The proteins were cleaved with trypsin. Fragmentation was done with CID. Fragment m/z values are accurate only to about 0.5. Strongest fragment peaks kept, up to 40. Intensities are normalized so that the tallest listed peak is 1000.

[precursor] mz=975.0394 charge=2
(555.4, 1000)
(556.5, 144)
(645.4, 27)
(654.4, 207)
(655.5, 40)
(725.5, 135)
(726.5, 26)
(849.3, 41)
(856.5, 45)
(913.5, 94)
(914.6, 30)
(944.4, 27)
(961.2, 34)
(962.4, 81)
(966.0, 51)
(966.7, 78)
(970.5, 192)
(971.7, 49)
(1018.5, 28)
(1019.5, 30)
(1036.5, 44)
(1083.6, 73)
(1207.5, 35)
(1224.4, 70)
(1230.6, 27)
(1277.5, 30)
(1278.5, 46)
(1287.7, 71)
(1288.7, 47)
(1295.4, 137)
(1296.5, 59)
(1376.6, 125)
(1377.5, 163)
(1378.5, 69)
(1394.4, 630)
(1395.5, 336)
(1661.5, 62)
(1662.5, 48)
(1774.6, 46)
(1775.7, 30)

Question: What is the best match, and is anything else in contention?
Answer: LGYTNLGFLGGMAVPAVIR, probability 0.99

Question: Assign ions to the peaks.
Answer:
m/z 555.4: y5
m/z 556.5: y5 13C
m/z 645.4: b6-NH3
m/z 654.4: y6
m/z 655.5: y6 13C
m/z 725.5: y7
m/z 726.5: y7 13C
m/z 849.3: b8-NH3
m/z 856.5: y8
m/z 913.5: y9
m/z 914.6: y9 13C
m/z 962.4: b9-NH3
m/z 966.0: precursor-H2O 2+
m/z 970.5: y10
m/z 971.7: y10 13C
m/z 1018.5: b10-H2O
m/z 1019.5: b10-NH3
m/z 1036.5: b10
m/z 1083.6: y11
m/z 1207.5: b12-NH3
m/z 1224.4: b12
m/z 1230.6: y12
m/z 1277.5: b13-H2O
m/z 1278.5: b13-NH3
m/z 1287.7: y13
m/z 1288.7: y13 13C
m/z 1295.4: b13
m/z 1296.5: b13 13C
m/z 1376.6: b14-H2O
m/z 1377.5: b14-NH3
m/z 1378.5: b14-NH3 13C
m/z 1394.4: b14
m/z 1395.5: b14 13C

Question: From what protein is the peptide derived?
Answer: Basic membrane protein A (SAMN02745229_00491, A0A1M5T516, Butyrivibrio fibrisolvens), residues 206 to 224.

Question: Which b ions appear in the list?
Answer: b10, b12, b13 and b14.

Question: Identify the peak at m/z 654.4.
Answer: At m/z 654.4 the ion is y6, which denotes the last 6 residues (VPAVIR), charge 1+.

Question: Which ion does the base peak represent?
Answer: mz=555.4; ion=y5; description=the last 5 residues (PAVIR), charge 1+